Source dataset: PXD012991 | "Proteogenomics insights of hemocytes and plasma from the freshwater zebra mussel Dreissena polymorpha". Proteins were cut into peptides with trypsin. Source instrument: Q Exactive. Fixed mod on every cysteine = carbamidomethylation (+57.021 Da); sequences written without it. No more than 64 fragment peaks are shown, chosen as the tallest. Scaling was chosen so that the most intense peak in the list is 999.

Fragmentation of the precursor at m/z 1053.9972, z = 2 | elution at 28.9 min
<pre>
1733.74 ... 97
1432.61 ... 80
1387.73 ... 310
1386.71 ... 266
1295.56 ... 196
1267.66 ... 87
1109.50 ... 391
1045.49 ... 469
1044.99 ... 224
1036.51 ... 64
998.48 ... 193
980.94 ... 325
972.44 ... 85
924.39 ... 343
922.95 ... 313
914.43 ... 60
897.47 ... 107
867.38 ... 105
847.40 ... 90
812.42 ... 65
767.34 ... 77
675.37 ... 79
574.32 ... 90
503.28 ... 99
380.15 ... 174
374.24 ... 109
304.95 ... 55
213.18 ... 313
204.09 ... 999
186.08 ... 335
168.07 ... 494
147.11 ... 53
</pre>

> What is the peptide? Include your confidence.
FDEGKNRFDGEHTAENLK 99%

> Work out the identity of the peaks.
prec-NH3++ 1045.49; b9 1109.50; b16++ 924.39; b17++ 980.94; y16++ 922.95; prec-H2O++ 1044.99; b11 1295.56; y9 998.48; y3 374.24; b15++ 867.38; y4 503.28; b15 1733.74; y5 574.32; b7 847.40; b17-NH3++ 972.44; b12 1432.61; y6 675.37; b13++ 767.34; y7 812.42; y16-NH3++ 914.43; y1 147.11

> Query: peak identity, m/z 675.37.
Peak at m/z 675.37, assigned y6: the last 6 residues (TAENLK), charge 1+.

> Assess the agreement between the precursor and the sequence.
The m/z calculates to 1053.9956, so the error is +1.5 ppm.